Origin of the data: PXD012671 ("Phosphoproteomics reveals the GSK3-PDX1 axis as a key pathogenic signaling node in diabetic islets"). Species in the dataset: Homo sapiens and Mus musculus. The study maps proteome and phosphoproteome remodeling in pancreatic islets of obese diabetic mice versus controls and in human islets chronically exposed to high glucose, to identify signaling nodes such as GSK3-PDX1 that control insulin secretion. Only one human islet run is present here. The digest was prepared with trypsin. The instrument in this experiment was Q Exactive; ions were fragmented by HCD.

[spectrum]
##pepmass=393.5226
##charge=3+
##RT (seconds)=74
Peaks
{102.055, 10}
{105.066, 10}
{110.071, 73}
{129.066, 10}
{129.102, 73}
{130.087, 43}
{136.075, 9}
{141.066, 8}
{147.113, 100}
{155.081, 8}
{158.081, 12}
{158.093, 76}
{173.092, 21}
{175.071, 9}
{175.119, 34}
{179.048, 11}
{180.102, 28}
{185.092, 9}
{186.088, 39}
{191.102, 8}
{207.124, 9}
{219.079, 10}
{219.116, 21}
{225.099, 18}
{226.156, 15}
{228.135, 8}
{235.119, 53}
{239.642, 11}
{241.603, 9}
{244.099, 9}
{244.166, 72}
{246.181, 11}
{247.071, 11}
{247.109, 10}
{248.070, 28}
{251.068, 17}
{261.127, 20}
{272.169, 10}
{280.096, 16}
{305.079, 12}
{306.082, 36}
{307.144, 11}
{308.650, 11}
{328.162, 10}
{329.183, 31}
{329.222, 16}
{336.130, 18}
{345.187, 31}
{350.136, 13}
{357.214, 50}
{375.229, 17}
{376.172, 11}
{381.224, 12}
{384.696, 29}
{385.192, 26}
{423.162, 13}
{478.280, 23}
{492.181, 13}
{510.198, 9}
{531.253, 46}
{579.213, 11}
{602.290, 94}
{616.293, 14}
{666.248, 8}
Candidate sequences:
1. QSHSSSSPHPK: fairly high
Mods: none
Molecular formula: C48H75N17O18
Theoretical neutral mass: 1177.5476 Da
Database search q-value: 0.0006
Protein match: Serine/arginine repetitive matrix protein 2 (SRRM2, Q9UQ35)
Organism: Homo sapiens
Neutral mass: 1177.546 Da
Order taken from the database: Q1-S7
Peak annotations:
m/z 110.071: imm. H
m/z 129.102: y1-H2O
m/z 130.087: y1-NH3
m/z 147.113: y1
m/z 226.156: y2-H2O
m/z 239.642: y4++
m/z 244.166: y2
m/z 336.130: b3-NH3
m/z 381.224: y3
m/z 423.162: b4-NH3
m/z 478.280: y4
m/z 510.198: b5-NH3